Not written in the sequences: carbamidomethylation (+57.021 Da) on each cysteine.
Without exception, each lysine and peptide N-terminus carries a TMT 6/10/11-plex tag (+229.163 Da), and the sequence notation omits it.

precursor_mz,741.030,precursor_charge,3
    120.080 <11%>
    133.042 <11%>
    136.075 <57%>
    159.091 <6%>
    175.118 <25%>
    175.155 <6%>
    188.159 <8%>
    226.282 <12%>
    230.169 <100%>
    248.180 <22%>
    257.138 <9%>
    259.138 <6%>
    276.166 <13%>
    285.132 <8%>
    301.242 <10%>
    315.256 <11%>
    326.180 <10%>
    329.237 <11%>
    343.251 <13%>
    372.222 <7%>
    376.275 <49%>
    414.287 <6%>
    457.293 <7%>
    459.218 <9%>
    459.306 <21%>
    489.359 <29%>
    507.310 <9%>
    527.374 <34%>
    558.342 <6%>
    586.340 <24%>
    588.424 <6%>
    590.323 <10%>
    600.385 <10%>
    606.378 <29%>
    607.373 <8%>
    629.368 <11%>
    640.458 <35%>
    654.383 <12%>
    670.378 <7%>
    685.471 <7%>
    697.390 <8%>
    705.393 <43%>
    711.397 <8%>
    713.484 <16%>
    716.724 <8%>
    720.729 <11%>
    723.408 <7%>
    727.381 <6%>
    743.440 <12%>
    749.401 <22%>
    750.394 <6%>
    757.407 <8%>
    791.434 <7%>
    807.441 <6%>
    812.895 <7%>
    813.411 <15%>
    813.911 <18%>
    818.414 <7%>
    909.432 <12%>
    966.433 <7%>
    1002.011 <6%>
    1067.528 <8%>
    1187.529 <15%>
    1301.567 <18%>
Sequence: VQEYCYDNIHFM[+15.9949]K
Confidence: 0.98
Modified residues: oxidation on M12
Intensity explained: 42%
Bonds covered: 10 of 12
Source protein: eIF5-mimic protein 1 (BZW2, Q9Y6E2)
Position in protein: 346-358
Organism: Homo sapiens
Order taken from the database: Y6-D7, F11-M12
Peak labels: 230.169 -> cleaved tag | 136.075 -> imm. Y | 376.275 -> y1 | 606.378 -> y3-CH4SO | 586.340 -> b3 | 749.401 -> b4 | 1301.567 -> b8 | 1187.529 -> b7 | 909.432 -> b5 | 743.440 -> y4-CH4SO | 120.080 -> imm. F | 329.237 -> b1 | 133.042 -> imm. C(cam) | 301.242 -> a1 | 457.293 -> b2 | 670.378 -> y3 | 807.441 -> y4 | 558.342 -> a3

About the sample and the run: organism=Homo sapiens. Sample details: strain: SaOS-2; material: osteosarcoma cells; tmt mix: MST4 overexpression and empty vector control, three replicates each. The digesting enzyme was trypsin. Note that the data were acquired on Orbitrap Fusion with HCD fragmentation.